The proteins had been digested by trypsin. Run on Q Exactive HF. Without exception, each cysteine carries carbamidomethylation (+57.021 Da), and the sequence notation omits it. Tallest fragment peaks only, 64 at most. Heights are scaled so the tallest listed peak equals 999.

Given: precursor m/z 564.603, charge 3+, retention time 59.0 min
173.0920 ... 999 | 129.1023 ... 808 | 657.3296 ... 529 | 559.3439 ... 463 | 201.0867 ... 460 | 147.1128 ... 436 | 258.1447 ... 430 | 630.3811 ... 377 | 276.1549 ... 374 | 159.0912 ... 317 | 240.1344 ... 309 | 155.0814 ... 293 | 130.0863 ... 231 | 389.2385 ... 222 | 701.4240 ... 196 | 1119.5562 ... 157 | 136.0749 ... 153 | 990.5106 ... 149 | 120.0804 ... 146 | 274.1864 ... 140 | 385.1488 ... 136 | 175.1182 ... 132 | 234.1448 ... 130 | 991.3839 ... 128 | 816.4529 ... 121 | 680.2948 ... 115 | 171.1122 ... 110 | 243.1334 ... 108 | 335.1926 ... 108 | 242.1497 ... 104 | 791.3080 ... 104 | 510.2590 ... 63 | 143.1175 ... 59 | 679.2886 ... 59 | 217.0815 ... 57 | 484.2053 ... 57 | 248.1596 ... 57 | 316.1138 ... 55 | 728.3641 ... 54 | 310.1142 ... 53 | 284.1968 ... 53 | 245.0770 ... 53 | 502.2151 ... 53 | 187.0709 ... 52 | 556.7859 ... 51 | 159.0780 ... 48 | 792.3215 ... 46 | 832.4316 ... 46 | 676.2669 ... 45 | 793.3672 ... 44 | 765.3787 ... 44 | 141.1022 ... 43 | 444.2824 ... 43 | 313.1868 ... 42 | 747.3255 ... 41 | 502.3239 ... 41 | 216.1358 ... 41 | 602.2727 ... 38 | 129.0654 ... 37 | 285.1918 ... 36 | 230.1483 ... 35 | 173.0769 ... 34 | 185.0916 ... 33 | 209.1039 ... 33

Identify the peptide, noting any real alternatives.
AEDEKESSDAAGLIEK [firm]

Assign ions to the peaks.
m/z 173.0920: a2
m/z 129.1023: y1-H2O
m/z 559.3439: y5
m/z 201.0867: b2
m/z 147.1128: y1
m/z 258.1447: y2-H2O
m/z 630.3811: y6
m/z 276.1549: y2
m/z 130.0863: y1-NH3
m/z 389.2385: y3
m/z 701.4240: y7
m/z 1119.5562: y11
m/z 990.5106: y10
m/z 991.3839: b9
m/z 816.4529: y8
m/z 171.1122: GL internal
m/z 243.1334: IE internal
m/z 242.1497: AGL internal
m/z 143.1175: GL-CO internal
m/z 217.0815: ES internal
m/z 316.1138: b3
m/z 284.1968: GLI internal
m/z 245.0770: ED internal
m/z 502.2151: EDEK internal
m/z 187.0709: DA internal
m/z 159.0780: DA-CO internal
m/z 313.1868: AAGL internal
m/z 502.3239: y4
m/z 129.0654: AG internal

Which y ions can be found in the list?
y1, y2, y3, y4, y5, y6, y7, y8, y10 and y11.

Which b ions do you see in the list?
b2, b3 and b9.